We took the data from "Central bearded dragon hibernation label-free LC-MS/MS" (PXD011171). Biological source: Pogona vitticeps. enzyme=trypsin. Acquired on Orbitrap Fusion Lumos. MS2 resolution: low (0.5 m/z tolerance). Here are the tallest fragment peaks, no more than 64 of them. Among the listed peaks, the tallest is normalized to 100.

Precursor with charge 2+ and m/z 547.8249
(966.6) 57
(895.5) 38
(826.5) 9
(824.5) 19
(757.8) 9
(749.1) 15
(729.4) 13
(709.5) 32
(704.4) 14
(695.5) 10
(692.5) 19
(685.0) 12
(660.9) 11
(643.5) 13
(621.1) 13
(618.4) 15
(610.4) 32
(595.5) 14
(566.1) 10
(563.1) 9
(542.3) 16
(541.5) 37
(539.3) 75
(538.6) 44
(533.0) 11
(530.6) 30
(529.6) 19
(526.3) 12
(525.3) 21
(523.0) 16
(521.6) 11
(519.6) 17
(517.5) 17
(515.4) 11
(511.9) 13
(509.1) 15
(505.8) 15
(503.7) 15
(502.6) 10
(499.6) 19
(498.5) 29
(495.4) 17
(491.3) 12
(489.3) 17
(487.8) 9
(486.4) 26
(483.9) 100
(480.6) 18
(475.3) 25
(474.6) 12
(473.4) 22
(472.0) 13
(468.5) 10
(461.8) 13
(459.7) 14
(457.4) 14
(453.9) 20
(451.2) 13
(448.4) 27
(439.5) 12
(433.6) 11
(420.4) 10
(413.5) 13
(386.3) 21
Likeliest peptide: KAADVHAVRK
How sure: very strong
Precursor mass error: -0.3 ppm
Share of listed intensity explained: 31%
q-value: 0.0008
Protein: Pyruvate kinase (PKM, A0ABM5EXZ5)
Stretches of unproven order: A7-K10
Explained peaks:
ion	m/z
y4	473.4
y5	610.4
y6	709.5
y7	824.5
y8	895.5
y8^2+	448.4
y9	966.6
y9^2+	483.9
b4	386.3
precursor-18^2+	538.6